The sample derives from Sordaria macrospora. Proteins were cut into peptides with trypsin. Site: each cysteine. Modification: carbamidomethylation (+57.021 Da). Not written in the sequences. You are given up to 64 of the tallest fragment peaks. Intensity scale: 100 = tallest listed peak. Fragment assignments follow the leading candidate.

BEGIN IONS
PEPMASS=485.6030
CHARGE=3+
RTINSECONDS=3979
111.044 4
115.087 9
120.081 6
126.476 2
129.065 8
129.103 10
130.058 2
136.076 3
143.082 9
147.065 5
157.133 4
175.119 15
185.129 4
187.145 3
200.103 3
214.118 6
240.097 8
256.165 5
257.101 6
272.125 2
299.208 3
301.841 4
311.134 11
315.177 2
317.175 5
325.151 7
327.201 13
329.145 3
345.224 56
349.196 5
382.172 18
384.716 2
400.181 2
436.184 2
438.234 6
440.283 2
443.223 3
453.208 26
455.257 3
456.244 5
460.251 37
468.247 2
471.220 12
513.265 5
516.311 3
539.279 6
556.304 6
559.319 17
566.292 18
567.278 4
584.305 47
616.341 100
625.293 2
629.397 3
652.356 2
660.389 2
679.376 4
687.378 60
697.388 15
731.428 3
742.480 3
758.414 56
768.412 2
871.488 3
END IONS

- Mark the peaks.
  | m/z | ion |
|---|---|
| 175.119 | y1 |
| 345.224 | y3 |
| 460.251 | y4 |
| 559.319 | y5 |
| 616.341 | y6 |
| 687.378 | y7 |
| 758.414 | y8 |
| 329.145 | b3 |
| 400.181 | b4 |
| 471.220 | b5 |
| 584.305 | b6 |
| 697.388 | b7 |
| 443.223 | y4-17 |
| 240.097 | b2-18 |
| 311.134 | b3-18 |
| 382.172 | b4-18 |
| 453.208 | b5-18 |
| 566.292 | b6-18 |
| 567.278 | b6-17 |
| 679.376 | b7-18 |
| 556.304 | a6 |
| 115.087 | AA-28 internal |
| 129.065 | AG internal |
| 143.082 | AA internal |
| 157.133 | AL-28 internal |
| 185.129 | AL internal |
| 200.103 | QA internal |
| 214.118 | AAA internal |
| 256.165 | AAL internal |
| 272.125 | GVD internal |
| 327.201 | AAAL internal |

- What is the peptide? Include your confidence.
  EQAAALIAAGVDGLR
Confidence in the match: 99%